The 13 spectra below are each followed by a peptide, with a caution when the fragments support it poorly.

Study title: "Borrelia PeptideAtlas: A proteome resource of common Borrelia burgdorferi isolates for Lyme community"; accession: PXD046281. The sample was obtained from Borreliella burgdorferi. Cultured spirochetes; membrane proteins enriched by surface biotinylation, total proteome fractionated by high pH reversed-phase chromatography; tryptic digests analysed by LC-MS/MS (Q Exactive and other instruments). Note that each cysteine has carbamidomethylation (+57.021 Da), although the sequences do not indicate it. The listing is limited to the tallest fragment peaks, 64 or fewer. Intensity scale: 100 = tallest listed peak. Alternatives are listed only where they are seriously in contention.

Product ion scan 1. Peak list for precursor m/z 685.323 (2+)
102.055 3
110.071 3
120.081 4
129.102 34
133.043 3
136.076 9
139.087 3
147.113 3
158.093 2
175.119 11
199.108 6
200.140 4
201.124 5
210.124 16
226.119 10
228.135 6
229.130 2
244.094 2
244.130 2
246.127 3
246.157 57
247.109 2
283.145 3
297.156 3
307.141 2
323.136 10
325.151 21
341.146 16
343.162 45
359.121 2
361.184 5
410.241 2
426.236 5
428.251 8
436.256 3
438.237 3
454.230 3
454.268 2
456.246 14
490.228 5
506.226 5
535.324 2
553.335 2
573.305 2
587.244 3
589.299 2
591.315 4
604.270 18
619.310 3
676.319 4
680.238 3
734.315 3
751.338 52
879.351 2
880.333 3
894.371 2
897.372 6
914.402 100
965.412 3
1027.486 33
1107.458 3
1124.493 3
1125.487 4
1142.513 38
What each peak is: -
Best match: none found

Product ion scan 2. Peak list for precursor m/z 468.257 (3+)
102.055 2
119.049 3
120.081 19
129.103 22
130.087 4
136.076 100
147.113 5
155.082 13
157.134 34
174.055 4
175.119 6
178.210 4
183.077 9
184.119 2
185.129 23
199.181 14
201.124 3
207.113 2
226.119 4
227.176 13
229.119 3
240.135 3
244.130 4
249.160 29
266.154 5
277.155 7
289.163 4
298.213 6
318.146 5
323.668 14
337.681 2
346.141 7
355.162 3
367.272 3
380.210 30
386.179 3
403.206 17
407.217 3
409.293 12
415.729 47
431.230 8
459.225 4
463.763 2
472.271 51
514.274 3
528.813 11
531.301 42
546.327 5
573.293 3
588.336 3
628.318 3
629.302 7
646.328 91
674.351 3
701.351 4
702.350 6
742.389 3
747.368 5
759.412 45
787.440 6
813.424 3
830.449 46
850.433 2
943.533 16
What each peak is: 175.119 -> y1 +R | 289.163 -> y2 +N | 403.206 -> y3 +N | 531.301 -> y4 +K | 266.154 -> y4²⁺ | 646.328 -> y5 +D | 323.668 -> y5²⁺ | 759.412 -> y6 +I | 380.210 -> y6²⁺ | 830.449 -> y7 +A | 415.729 -> y7²⁺ | 943.533 -> y8 +L | 472.271 -> y8²⁺ | 528.813 -> y9²⁺ +I | 183.077 -> b2 +(-18.01)-EA | 346.141 -> b3 +Y | 459.225 -> b4 +I | 386.179 -> y3-NH3 | 514.274 -> y4-NH3 | 628.318 -> y5-H2O | 629.302 -> y5-NH3 | 742.389 -> y6-NH3 | 813.424 -> y7-NH3 | 407.217 -> y7-NH3²⁺ | 463.763 -> y8-NH3²⁺ | 155.082 -> a2 | 318.146 -> a3 | 431.230 -> a4 | 157.134 -> int(LA-CO) | 185.129 -> int(LA) | 199.181 -> int(IL-CO) | 201.124 -> int(ID-CO) | 227.176 -> int(IL) | 229.119 -> int(ID) | 244.130 -> int(DK) | 249.160 -> int(YI-CO) | 277.155 -> int(YI) | 298.213 -> int(ILA) | 102.055 -> immonium E | 136.076 -> immonium Y
Best match: (-18.01)-EAYILAIDKNNR isolated at M+1 (99%)
Chemical formula: C62H100N18O19

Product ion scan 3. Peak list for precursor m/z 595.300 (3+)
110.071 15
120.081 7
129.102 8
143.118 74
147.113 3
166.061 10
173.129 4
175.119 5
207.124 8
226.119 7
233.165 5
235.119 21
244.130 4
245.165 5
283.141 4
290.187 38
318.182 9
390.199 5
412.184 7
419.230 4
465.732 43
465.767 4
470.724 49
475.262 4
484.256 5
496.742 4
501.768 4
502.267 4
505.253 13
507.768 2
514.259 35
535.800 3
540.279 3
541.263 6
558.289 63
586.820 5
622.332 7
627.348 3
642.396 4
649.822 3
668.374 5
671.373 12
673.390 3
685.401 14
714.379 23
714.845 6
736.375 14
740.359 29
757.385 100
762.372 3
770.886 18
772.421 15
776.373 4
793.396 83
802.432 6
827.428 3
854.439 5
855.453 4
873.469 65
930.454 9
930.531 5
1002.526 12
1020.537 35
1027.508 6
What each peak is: 175.119 -> y1 +R | 475.262 -> y4 +NVS | 622.332 -> y5 +F | 736.375 -> y6 +N | 793.396 -> y7 +G | 930.454 -> y8 +H | 465.732 -> y8²⁺ | 1027.508 -> y9 +P | 514.259 -> y9²⁺ | 649.822 -> y11²⁺ +RD | 770.886 -> y13²⁺ +LE | 827.428 -> y14²⁺ +I | 776.373 -> y7-NH3 | 505.253 -> y9-H2O²⁺ | 762.372 -> y13-NH3²⁺ | 110.071 -> immonium H | 120.081 -> immonium F
Best match: (+42.01)-SILERDPHGNFNVSR isolated at M+1 (99%)
Chemical formula: C76H119N25O25

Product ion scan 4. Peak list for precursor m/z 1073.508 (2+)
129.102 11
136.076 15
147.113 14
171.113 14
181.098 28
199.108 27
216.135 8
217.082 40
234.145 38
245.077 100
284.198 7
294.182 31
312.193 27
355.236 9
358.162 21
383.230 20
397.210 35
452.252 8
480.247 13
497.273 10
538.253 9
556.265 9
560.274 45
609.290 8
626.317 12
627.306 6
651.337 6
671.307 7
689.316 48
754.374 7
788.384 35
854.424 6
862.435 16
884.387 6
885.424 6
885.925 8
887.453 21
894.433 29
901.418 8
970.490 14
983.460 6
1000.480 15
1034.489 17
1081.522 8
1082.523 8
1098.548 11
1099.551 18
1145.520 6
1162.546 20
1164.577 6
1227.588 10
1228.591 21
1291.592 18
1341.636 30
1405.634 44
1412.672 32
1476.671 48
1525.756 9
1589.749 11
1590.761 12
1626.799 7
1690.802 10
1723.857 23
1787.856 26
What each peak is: 147.113 -> y1 +K | 234.145 -> y2 +S | 397.210 -> y3 +Y | 560.274 -> y4 +Y | 689.316 -> y5 +E | 788.384 -> y6 +V | 887.453 -> y7 +V | 1034.489 -> y8 +M(+15.99) | 1162.546 -> y9 +Q | 1291.592 -> y10 +E | 1405.634 -> y11 +N | 1476.671 -> y12 +A | 1589.749 -> y13 +L | 1690.802 -> y14 +T | 1787.856 -> y15 +P | 894.433 -> y15²⁺ | 245.077 -> b2 +DE | 358.162 -> b3 +I | 556.265 -> b5 +PT | 854.424 -> b8 +LAN | 129.102 -> y1-H2O | 216.135 -> y2-H2O | 671.307 -> y5-H2O | 970.490 -> y8-CH4SO | 1098.548 -> y9-CH4SO | 1145.520 -> y9-NH3 | 1227.588 -> y10-CH4SO | 1341.636 -> y11-CH4SO | 1412.672 -> y12-CH4SO | 1525.756 -> y13-CH4SO | 1626.799 -> y14-CH4SO | 1723.857 -> y15-CH4SO | 862.435 -> y15-CH4SO²⁺ | 885.424 -> y15-H2O²⁺ | 885.925 -> y15-NH3²⁺ | 538.253 -> b5-H2O | 651.337 -> b6-H2O | 217.082 -> a2 | 171.113 -> int(PT-CO) | 181.098 -> int(PT-H2O) | 199.108 -> int(PT) | 294.182 -> int(IPT-H2O) | 312.193 -> int(IPT) | 383.230 -> int(PTLA) | 497.273 -> int(PTLAN) | 626.317 -> int(PTLANE) | 136.076 -> immonium Y | 1099.551 -> y9-CH4SO M+1 | 1228.591 -> y10-CH4SO M+1 | 1590.761 -> y13 M+1
Best match: DEIPTLANEQM(+15.99)VVEYYSK isolated at M+1 (99%)
Chemical formula: C94H145N21O34S

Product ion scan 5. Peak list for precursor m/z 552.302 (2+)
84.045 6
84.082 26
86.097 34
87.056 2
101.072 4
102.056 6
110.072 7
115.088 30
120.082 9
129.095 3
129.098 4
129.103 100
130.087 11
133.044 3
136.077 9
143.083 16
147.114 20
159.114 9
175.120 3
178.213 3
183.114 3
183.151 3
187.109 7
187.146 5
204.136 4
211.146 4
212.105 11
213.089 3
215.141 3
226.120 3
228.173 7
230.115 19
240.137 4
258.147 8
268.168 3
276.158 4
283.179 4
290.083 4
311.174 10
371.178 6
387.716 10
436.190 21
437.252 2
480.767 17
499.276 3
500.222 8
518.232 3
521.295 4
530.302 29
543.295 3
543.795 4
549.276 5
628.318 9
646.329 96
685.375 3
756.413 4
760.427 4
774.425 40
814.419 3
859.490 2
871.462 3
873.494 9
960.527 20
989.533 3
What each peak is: 147.114 -> y1 +K | 276.158 -> y2 +E | 436.190 -> y3 +C | 549.276 -> y4 +I | 646.329 -> y5 +P | 774.425 -> y6 +K | 387.716 -> y6²⁺ | 873.494 -> y7 +V | 437.252 -> y7²⁺ | 960.527 -> y8 +S | 480.767 -> y8²⁺ | 129.103 -> y1-H2O | 130.087 -> y1-NH3 | 258.147 -> y2-H2O | 628.318 -> y5-H2O | 756.413 -> y6-H2O | 268.168 -> b5-H2O²⁺ | 159.114 -> int(SV-CO) | 183.151 -> int(PI-CO) | 187.109 -> int(SV) | 211.146 -> int(PI) | 228.173 -> int(VK) | 290.083 -> int(CE) | 371.178 -> int(PIC) | 499.276 -> int(KPIC) | 500.222 -> int(PICE) | 84.045 -> immonium E-H2O | 84.082 -> immonium K-NH3 | 86.097 -> immonium L/I | 102.056 -> immonium E | 133.044 -> immonium C(cam)
Best match: (+42.01)-VSVKPICEK isolated at M+2 (90%)
Chemical formula: C48H84N12O15S

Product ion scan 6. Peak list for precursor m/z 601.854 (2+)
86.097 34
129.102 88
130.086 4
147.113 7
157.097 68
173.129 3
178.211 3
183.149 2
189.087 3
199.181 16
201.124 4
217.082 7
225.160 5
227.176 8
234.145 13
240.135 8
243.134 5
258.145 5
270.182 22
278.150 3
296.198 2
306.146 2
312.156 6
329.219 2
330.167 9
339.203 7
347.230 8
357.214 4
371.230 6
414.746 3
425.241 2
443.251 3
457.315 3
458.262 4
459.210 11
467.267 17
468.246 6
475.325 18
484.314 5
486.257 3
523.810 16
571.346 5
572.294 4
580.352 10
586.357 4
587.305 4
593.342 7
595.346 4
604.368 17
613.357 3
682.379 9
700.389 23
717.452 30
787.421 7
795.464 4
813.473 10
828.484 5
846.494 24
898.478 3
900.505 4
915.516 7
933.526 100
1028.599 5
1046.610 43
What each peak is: 147.113 -> y1 +K | 234.145 -> y2 +S | 347.230 -> y3 +L | 475.325 -> y4 +K | 604.368 -> y5 +E | 717.452 -> y6 +L | 846.494 -> y7 +E | 933.526 -> y8 +S | 467.267 -> y8²⁺ | 1046.610 -> y9 +L | 523.810 -> y9²⁺ | 129.102 -> y1-H2O | 130.086 -> y1-NH3 | 329.219 -> y3-H2O | 457.315 -> y4-H2O | 586.357 -> y5-H2O | 828.484 -> y7-H2O | 414.746 -> y7-H2O²⁺ | 915.516 -> y8-H2O | 458.262 -> y8-H2O²⁺ | 1028.599 -> y9-H2O | 173.129 -> int(LS-CO) | 189.087 -> int(SE-CO) | 201.124 -> int(LS) | 217.082 -> int(SE) | 240.135 -> int(EK-H2O) | 243.134 -> int(EL) | 258.145 -> int(EK) | 312.156 -> int(LSE-H2O) | 330.167 -> int(LSE) | 371.230 -> int(LEK) | 443.251 -> int(LSEL) | 459.210 -> int(SELE) | 484.314 -> int(LEKL) | 86.097 -> immonium L/I
Best match: (+42.01)-ILSELEKLSK isolated at M+1 (90%)
Chemical formula: C54H96N12O18

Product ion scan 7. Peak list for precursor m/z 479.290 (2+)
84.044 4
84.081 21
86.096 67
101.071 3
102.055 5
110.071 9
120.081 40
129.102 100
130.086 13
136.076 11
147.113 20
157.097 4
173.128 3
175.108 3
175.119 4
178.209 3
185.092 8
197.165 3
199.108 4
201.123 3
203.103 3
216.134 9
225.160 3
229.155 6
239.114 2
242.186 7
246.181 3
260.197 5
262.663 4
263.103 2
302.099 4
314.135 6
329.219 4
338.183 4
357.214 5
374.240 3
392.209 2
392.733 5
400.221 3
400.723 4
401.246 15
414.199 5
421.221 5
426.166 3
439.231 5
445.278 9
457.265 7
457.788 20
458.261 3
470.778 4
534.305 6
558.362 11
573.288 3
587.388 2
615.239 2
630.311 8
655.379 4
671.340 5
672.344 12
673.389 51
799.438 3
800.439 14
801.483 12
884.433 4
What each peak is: 147.113 -> y1 +K | 260.197 -> y2 +I | 374.240 -> y3 +N | 445.278 -> y4 +A | 558.362 -> y5 +I | 673.389 -> y6 +D | 801.483 -> y7 +K | 401.246 -> y7²⁺ | 129.102 -> y1-H2O | 130.086 -> y1-NH3 | 242.186 -> y2-H2O | 357.214 -> y3-NH3 | 655.379 -> y6-H2O | 392.733 -> y7-NH3²⁺ | 414.199 -> int(DIAN) | 84.081 -> immonium K-NH3 | 86.096 -> immonium L/I
Best match: (+42.01)-LKDIANIK isolated at M+1 (90%)
Chemical formula: C43H77N11O13

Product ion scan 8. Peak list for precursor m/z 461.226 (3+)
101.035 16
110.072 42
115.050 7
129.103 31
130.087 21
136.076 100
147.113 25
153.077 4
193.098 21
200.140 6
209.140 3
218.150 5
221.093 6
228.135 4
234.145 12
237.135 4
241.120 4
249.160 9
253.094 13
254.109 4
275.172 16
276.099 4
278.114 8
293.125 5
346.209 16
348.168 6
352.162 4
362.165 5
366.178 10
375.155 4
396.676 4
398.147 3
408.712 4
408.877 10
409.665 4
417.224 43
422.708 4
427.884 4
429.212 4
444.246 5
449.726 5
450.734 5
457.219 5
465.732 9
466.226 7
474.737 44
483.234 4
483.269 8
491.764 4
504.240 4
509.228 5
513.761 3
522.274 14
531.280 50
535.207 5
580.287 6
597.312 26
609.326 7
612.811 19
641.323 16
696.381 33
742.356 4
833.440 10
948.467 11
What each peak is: 147.113 -> y1 +K | 218.150 -> y2 +A | 275.172 -> y3 +G | 346.209 -> y4 +A | 483.269 -> y5 +H | 597.312 -> y6 +N | 696.381 -> y7 +V | 833.440 -> y8 +H | 417.224 -> y8²⁺ | 948.467 -> y9 +D | 474.737 -> y9²⁺ | 531.280 -> y10²⁺ +L | 612.811 -> y11²⁺ +Y | 408.877 -> y11³⁺ | 641.323 -> y12²⁺ +G | 427.884 -> y12³⁺ | 129.103 -> y1-H2O | 130.087 -> y1-NH3 | 200.140 -> y2-H2O | 580.287 -> y6-NH3 | 408.712 -> y8-NH3²⁺ | 465.732 -> y9-H2O²⁺ | 522.274 -> y10-H2O²⁺ | 509.228 -> b9-H2O²⁺ | 193.098 -> int(GY-CO) | 209.140 -> int(HV-CO) | 221.093 -> int(GY) | 237.135 -> int(HV) | 253.094 -> int(DH) | 352.162 -> int(DHV) | 366.178 -> int(LDH) | 110.072 -> immonium H | 136.076 -> immonium Y | 466.226 -> y9-H2O²⁺ M+1
Best match: (+42.01)-GGYLDHVNHAGAK isolated at M+1 (90%)
Chemical formula: C60H89N19O19

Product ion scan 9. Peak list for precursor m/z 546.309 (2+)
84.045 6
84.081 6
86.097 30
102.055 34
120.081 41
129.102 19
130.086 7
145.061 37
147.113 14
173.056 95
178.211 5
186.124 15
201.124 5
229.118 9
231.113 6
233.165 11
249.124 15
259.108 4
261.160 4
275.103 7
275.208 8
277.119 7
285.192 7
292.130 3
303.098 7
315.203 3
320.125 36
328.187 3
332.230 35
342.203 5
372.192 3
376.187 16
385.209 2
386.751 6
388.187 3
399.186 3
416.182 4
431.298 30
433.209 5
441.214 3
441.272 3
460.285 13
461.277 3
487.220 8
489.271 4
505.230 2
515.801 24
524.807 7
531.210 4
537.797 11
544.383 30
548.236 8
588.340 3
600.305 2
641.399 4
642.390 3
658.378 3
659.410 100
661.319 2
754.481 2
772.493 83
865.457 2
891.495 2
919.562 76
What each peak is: 147.113 -> y1 +K | 275.208 -> y2 +K | 332.230 -> y3 +G | 431.298 -> y4 +V | 544.383 -> y5 +I | 659.410 -> y6 +D | 772.493 -> y7 +L | 386.751 -> y7²⁺ | 919.562 -> y8 +F | 460.285 -> y8²⁺ | 129.102 -> y1-H2O | 130.086 -> y1-NH3 | 315.203 -> y3-NH3 | 641.399 -> y6-H2O | 754.481 -> y7-H2O | 186.124 -> int(GK) | 201.124 -> int(LD-CO) | 229.118 -> int(LD) | 233.165 -> int(FL-CO) | 261.160 -> int(FL) | 285.192 -> int(VGK) | 328.187 -> int(DIV) | 342.203 -> int(LDI) | 376.187 -> int(FLD) | 385.209 -> int(DIVG) | 441.272 -> int(LDIV) | 489.271 -> int(FLDI) | 84.045 -> immonium E-H2O | 84.081 -> immonium K-NH3 | 86.097 -> immonium L/I | 102.055 -> immonium E | 120.081 -> immonium F
Best match: (+42.01)-EFLDIVGKK isolated at M+1 (90%)
Chemical formula: C51H83N11O15

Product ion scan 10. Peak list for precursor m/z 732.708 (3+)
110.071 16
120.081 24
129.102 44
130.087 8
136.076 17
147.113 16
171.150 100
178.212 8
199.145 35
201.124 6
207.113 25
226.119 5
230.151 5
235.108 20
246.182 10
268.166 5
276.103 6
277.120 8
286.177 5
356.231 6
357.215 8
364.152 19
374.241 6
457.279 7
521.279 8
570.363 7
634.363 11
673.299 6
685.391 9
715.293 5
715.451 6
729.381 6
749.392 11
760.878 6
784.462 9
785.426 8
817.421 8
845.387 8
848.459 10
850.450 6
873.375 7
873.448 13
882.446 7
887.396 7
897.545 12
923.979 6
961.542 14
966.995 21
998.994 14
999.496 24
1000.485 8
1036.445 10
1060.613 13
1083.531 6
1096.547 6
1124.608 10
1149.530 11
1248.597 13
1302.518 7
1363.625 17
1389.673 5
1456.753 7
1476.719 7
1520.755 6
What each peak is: 147.113 -> y1 +K | 246.182 -> y2 +V | 374.241 -> y3 +Q | 521.279 -> y4 +M(+15.99) | 634.363 -> y5 +I | 749.392 -> y6 +D | 848.459 -> y7 +V | 961.542 -> y8 +L | 1124.608 -> y9 +Y | 1520.755 -> y13 | 760.878 -> y13²⁺ | 817.421 -> y14²⁺ +L | 998.994 -> y17²⁺ +SFE | 199.145 -> b2 +VV | 286.177 -> b3 +S | 129.102 -> y1-H2O | 130.087 -> y1-NH3 | 356.231 -> y3-H2O | 357.215 -> y3-NH3 | 457.279 -> y4-CH4SO | 570.363 -> y5-CH4SO | 685.391 -> y6-CH4SO | 784.462 -> y7-CH4SO | 897.545 -> y8-CH4SO | 1060.613 -> y9-CH4SO | 1456.753 -> y13-CH4SO | 785.426 -> y14-CH4SO²⁺ | 966.995 -> y17-CH4SO²⁺ | 268.166 -> b3-H2O | 171.150 -> a2 | 207.113 -> int(SF-CO) | 235.108 -> int(SF) | 276.103 -> int(M(+15.99)Q) | 277.120 -> int(FE) | 364.152 -> int(SFE) | 110.071 -> immonium H | 120.081 -> immonium F | 136.076 -> immonium Y | 999.496 -> y17²⁺ M+1
Best match: VVSFELGSDHYLVDIM(+15.99)QVK isolated at M+1 (99%)
Chemical formula: C99H155N23O31S

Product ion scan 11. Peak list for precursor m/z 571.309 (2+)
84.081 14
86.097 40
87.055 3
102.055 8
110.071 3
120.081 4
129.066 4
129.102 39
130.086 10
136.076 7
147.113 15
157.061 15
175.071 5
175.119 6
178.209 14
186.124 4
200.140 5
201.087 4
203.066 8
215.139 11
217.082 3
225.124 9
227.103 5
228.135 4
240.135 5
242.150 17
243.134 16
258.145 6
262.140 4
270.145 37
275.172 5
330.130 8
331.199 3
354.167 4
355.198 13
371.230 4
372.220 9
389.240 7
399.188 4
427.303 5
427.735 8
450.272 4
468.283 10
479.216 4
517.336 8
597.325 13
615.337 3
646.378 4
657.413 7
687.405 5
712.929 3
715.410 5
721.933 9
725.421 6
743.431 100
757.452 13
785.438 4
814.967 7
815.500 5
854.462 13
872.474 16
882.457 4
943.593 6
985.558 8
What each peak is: 147.113 -> y1 +K | 389.240 -> y3 +LE | 517.336 -> y4 +K | 646.378 -> y5 +E | 743.431 -> y6 +P | 372.220 -> y6²⁺ | 872.474 -> y7 +E | 985.558 -> y8 +L | 157.061 -> b1 +(+42.01)-N | 270.145 -> b2 +L | 399.188 -> b3 +E | 129.102 -> y1-H2O | 130.086 -> y1-NH3 | 258.145 -> y2-H2O | 371.230 -> y3-H2O | 725.421 -> y6-H2O | 854.462 -> y7-H2O | 427.735 -> y7-H2O²⁺ | 479.216 -> b4-NH3 | 129.066 -> a1 | 242.150 -> a2 | 215.139 -> int(LE-CO) | 225.124 -> int(LE-H2O) | 227.103 -> int(EP) | 243.134 -> int(LE) | 355.198 -> int(PEK) | 468.283 -> int(PEKL) | 597.325 -> int(PEKLE) | 84.081 -> immonium K-NH3 | 86.097 -> immonium L/I | 87.055 -> immonium N | 102.055 -> immonium E
Best match: (+42.01)-NLEPEKLEK (99%)
Chemical formula: C50H84N12O18

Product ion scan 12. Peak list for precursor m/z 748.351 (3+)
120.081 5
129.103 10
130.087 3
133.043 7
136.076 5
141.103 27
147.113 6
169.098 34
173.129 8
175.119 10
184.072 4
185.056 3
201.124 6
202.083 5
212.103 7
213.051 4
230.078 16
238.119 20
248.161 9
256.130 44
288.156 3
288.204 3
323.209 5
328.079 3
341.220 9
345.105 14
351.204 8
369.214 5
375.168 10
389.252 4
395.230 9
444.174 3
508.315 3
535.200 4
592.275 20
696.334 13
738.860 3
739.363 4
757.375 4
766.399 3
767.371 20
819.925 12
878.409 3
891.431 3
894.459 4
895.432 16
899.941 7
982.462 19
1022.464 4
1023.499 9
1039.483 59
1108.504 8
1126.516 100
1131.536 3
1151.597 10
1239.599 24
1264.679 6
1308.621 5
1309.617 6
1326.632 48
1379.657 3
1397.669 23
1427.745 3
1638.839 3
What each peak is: 147.113 -> y1 +K | 248.161 -> y2 +T | 395.230 -> y3 +F | 508.315 -> y4 +I | 766.399 -> y6 +EE | 894.459 -> y7 +Q | 1023.499 -> y8 +E | 1151.597 -> y9 +K | 1264.679 -> y10 +I | 1427.745 -> y11 +Y | 1638.839 -> y13 +PN | 819.925 -> y13²⁺ | 899.941 -> y14²⁺ +C | 230.078 -> b2 +ND | 345.105 -> b3 +D | 444.174 -> b4 +V | 129.103 -> y1-H2O | 130.087 -> y1-NH3 | 891.431 -> y14-NH3²⁺ | 213.051 -> b2-NH3 | 328.079 -> b3-NH3 | 202.083 -> a2 | 375.168 -> int(PNY) | 535.200 -> int(CPNY) | 120.081 -> immonium F | 133.043 -> immonium C(cam) | 136.076 -> immonium Y
Best match: NDDVCPNYIKEQEEIFTK isolated at M+1 (99%)
Chemical formula: C97H148N24O35S

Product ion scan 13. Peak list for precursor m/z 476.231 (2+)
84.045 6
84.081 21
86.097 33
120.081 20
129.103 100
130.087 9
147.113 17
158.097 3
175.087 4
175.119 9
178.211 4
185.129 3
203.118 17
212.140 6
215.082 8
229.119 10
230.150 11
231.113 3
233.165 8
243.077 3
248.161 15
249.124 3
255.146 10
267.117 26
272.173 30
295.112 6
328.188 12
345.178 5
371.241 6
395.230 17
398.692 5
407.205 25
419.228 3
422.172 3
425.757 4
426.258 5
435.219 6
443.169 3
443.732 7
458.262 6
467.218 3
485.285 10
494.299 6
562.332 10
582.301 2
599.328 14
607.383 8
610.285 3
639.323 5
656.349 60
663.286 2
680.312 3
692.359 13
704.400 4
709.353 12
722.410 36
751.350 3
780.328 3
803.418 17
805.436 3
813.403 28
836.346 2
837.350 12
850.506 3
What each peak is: 175.119 -> y1 +R | 272.173 -> y2 +P | 371.241 -> y3 +V | 485.285 -> y4 +N | 599.328 -> y5 +N | 656.349 -> y6 +G | 803.418 -> y7 +F | 295.112 -> b2 +M(+15.99)F | 255.146 -> y2-NH3 | 582.301 -> y5-NH3 | 639.323 -> y6-NH3 | 231.113 -> b2-CH4SO | 267.117 -> a2 | 443.732 -> parent-CH4SO²⁺ | 467.218 -> parent-NH3²⁺ | 120.081 -> immonium F
Best match: M(+15.99)FGNNVPR isolated at M+1 (99%)
Chemical formula: C40H63N13O12S